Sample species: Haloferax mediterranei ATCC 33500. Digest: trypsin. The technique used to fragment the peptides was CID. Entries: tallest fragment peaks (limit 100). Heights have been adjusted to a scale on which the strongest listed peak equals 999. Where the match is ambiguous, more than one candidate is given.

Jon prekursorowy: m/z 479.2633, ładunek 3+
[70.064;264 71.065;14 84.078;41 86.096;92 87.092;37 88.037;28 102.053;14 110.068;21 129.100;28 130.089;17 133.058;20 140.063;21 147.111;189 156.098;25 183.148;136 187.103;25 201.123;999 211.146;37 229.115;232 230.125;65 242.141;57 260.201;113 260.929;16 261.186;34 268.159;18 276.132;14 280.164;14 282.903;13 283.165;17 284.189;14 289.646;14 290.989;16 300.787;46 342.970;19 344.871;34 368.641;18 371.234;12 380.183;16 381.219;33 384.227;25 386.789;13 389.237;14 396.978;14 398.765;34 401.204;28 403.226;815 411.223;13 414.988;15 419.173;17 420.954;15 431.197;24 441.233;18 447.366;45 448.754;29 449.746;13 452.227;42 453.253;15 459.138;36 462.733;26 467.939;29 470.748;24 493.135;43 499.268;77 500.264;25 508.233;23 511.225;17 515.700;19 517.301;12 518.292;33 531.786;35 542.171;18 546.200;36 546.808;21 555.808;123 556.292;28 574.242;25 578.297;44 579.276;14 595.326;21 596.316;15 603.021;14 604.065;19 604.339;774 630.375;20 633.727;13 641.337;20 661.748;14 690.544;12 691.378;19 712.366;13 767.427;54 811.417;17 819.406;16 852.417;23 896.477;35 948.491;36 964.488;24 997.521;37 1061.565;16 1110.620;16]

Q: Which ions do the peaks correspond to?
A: 147.111 y1, 260.201 y2, 389.237 y3, 517.301 y4, 630.375 y5, 767.427 y6, 384.227 y6++, 896.477 y7, 448.754 y7++, 997.521 y8, 499.268 y8++, 1110.620 y9, 555.808 y9++, 604.339 y10++, 403.226 y10+++, 229.115 b2, 129.100 y1-H2O, 371.234 y3-H2O, 500.264 y4-NH3, 546.808 y9-H2O++, 595.326 y10-H2O++, 201.123 a2, 441.233 int(PLTE), 691.378 int(PLTEHI), 70.064 imm(P), 86.096 imm(L/I), 102.053 imm(E), 110.068 imm(H)

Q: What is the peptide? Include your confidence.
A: DIPLTEHIQELK (very high, 99%)